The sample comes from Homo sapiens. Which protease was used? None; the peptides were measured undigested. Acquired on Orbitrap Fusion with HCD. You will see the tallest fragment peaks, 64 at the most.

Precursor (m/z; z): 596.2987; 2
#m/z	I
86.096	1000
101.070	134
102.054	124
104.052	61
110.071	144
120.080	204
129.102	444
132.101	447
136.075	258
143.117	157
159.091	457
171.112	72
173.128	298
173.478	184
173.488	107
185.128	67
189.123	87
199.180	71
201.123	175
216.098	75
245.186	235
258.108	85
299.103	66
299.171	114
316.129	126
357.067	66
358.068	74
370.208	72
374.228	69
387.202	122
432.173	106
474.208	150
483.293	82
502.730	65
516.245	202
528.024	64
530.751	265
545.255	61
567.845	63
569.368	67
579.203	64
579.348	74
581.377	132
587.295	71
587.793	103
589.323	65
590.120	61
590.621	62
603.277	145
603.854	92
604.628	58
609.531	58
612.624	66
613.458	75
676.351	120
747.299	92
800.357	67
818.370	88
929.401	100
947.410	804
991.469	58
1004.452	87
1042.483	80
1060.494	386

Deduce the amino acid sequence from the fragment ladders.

For precursor m/z 596.2987 and charge 2+: neutral mass 1190.583 Da.

y ladder, starting at 19.018 for water plus a proton, read from the C-terminus:
y1 132.101: +113.083 = L/I
y2 245.186: +113.085 = L/I
y3 374.228: +129.042 = E
y5 589.323: +215.095 = possibly N + T, or Q + S
y6 676.351: +87.028 = S
y8 991.469: +315.118 = possibly E + W
Step from the last y ion to MH+: 200.12 = possibly L/I + S, or T + V

b-ion ladder, read starting at the N-terminus, from a single proton (1.007):
b2 201.123: +200.116 = possibly L/I + S, or T + V
b3 387.202: +186.079 = W
b4 516.245: +129.043 = E
b5 603.277: +87.032 = S
b7 818.370: +215.093 = possibly N + T, or Q + S
b8 947.410: +129.040 = E
b9 1060.494: +113.084 = L/I
From the final b ion to the full peptide (MH+, water subtracted): 113.09 = L/I

Putting the steps together: [200.116]WES[215.093]ELL. This is not a full sequence. Each L may be isoleucine.

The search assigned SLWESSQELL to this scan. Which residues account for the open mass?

200.116 = SL (calculated 200.116)
215.093 = SQ (calculated 215.091)
Total: 1190.582 Da calculated, 1190.583 Da from the precursor.

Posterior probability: 0.99
What each peak is: 86.096 (imm. L/I) | 947.410 (b8) | 159.091 (imm. W) | 132.101 (y1) | 1060.494 (b9) | 173.128 (a2) | 245.186 (y2) | 516.245 (b4) | 201.123 (b2) | 603.277 (b5) | 101.070 (imm. Q) | 316.129 (internal WE) | 102.054 (imm. E) | 387.202 (b3) | 676.351 (y6) | 432.173 (internal ESSQ) | 587.793 (p-H2O^2 iso1) | 929.401 (b8-H2O) | 818.370 (b7) | 258.108 (internal QE) | 1042.483 (b9-H2O) | 216.098 (internal SQ) | 587.295 (p-H2O^2) | 374.228 (y3) | 800.357 (b7-H2O) | 589.323 (y5) | 991.469 (y8)